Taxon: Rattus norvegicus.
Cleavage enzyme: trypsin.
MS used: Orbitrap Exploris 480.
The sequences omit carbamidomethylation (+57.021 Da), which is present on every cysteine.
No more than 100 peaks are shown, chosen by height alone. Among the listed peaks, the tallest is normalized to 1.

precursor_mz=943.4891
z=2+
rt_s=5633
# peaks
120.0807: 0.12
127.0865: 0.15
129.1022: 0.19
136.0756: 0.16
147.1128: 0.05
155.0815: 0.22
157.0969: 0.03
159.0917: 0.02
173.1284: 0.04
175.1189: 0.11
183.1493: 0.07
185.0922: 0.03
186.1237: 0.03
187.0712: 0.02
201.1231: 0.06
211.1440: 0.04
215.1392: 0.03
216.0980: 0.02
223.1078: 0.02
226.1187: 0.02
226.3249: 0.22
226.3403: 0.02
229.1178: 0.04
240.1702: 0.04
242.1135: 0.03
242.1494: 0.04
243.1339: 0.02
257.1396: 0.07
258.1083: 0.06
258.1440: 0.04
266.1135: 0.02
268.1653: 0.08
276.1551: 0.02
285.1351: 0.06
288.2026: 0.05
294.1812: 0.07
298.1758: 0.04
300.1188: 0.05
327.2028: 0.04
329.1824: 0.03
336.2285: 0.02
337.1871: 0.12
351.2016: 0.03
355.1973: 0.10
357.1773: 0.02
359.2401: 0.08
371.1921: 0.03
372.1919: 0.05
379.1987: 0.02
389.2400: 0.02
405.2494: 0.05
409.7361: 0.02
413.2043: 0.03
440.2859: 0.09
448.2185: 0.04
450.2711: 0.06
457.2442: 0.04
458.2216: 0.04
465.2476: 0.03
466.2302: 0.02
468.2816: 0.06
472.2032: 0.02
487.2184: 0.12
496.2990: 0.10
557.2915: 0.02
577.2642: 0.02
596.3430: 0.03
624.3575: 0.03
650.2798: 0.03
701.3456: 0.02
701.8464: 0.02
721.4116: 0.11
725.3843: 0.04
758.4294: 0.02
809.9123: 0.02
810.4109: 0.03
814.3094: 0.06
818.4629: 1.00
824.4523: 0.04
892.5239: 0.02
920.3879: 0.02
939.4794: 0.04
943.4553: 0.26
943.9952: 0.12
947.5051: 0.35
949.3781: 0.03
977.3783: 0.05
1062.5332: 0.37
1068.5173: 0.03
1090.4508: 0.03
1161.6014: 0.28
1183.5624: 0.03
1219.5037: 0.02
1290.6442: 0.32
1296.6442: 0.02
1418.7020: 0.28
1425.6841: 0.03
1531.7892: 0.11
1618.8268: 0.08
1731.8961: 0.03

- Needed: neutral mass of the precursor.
  1884.964 Da. Working: subtract the proton mass 1.00728 from the m/z, then multiply by 2.

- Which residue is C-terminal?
  That is arginine (R).

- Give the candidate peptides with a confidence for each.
  GPLSLQEVDEPPQHALR
Conf.: 99%

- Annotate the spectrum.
  y1 at 175.1189 | y2 at 288.2026 | y3 at 359.2401 | y4 at 496.2990 | y5 at 624.3575 | y6 at 721.4116 | y7 at 818.4629 | y8 at 947.5051 | y9 at 1062.5332 | y10 at 1161.6014 | y11 at 1290.6442 | y12 at 1418.7020 | y13 at 1531.7892 | y14 at 1618.8268 | y14^2+ at 809.9123 | y15 at 1731.8961 | b2 at 155.0815 | b3 at 268.1653 | b4 at 355.1973 | b5 at 468.2816 | b6 at 596.3430 | b7 at 725.3843 | b8 at 824.4523 | b9 at 939.4794 | b10 at 1068.5173 | y8-H2O^2+ at 465.2476 | y12-NH3^2+ at 701.3456 | b4-H2O at 337.1871 | b5-H2O at 450.2711 | a2 at 127.0865 | a3 at 240.1702 | a4 at 327.2028 | a5 at 440.2859 | int LS-CO at 173.1284 | int PL-CO at 183.1493 | int LS at 201.1231 | int PL at 211.1440 | int PQ at 226.1187 | int EV at 229.1178 | int LQ at 242.1494 | int QE at 258.1083 | int PLS at 298.1758 | int SLQ at 329.1824 | int QEV at 357.1773 | int LQE at 371.1921 | int SLQE at 458.2216 | int QEVD at 472.2032 | y12-NH3^2+ isotope at 701.8464 | y14^2+ isotope at 810.4109

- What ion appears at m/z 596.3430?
  mz=596.3430; ion=b6; description=the first 6 residues (GPLSLQ), charge 1+